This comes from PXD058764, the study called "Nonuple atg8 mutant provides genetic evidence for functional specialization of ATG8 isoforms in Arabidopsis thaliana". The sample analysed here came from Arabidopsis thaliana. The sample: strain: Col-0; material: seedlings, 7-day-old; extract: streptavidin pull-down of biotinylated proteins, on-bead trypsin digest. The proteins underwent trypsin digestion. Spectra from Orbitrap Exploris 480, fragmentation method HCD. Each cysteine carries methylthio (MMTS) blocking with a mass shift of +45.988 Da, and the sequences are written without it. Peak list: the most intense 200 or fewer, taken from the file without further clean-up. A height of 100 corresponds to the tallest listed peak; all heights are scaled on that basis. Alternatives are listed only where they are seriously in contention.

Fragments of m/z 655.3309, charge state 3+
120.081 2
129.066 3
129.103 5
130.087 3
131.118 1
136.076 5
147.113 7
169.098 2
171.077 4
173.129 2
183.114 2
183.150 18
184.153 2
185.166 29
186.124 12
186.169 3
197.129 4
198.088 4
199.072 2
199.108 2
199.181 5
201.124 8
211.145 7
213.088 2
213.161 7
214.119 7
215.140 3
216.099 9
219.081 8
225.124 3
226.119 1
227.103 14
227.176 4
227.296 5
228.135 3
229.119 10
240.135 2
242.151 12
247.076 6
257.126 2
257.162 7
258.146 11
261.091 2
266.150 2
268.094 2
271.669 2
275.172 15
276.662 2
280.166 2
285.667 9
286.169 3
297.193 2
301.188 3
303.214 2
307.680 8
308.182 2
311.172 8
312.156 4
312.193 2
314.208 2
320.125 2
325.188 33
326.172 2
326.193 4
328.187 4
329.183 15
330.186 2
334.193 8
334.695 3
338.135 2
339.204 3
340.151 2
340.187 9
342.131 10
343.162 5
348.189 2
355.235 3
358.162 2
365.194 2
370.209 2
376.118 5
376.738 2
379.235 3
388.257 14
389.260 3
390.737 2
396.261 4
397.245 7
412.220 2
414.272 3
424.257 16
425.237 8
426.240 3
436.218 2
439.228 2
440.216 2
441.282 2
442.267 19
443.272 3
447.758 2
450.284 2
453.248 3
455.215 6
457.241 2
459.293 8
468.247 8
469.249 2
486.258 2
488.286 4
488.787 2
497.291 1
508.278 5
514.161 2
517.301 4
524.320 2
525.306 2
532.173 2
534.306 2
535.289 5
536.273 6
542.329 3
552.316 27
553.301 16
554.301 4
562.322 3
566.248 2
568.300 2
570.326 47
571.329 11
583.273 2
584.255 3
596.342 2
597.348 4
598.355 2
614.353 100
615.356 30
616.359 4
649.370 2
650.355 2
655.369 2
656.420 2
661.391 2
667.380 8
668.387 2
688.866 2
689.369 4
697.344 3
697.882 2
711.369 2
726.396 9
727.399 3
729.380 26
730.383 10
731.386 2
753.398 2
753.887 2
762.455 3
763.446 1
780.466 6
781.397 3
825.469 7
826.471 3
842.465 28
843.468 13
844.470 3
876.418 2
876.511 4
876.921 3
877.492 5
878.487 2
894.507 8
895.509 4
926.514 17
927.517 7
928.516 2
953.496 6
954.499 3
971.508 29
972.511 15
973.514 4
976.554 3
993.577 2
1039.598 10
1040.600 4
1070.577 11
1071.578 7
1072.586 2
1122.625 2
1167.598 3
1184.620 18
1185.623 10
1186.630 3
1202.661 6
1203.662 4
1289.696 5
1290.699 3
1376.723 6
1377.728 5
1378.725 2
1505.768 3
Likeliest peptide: LVDMESSYLTVEFFRK 0.90
PTMs: none
Calculated monoisotopic mass: 1962.9761 Da
Precursor error: -2.7 ppm
Explained intensity: 14%
Bond coverage: 14 of 15
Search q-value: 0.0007
Protein: Phragmoplastin DRP1C (DRP1C, Q8LF21)
Species: Arabidopsis thaliana
Fragment matches: imm. F (120.08); y1-H2O (129.10); y1-NH3 (130.09); imm. Y (136.08); y1 (147.11); a2 (185.17); a2 13C (186.17); b2 (213.16); y2 (303.21); b3 (328.19); y3 (450.28); y4 (597.35); y4 13C (598.36); y11++ (688.87); y5 (726.40); y5 13C (727.40); y6 (825.47); y6 13C (826.47); y14++ (876.42); y14++ 13C (876.92); y7 (926.51); y7 13C (927.52); y7 13C2 (928.52); y8 (1039.60); y8 13C (1040.60); y9 (1202.66); y9 13C (1203.66); y10 (1289.70); y10 13C (1290.70); y11 (1376.72); y11 13C (1377.73); y11 13C2 (1378.73); y12 (1505.77)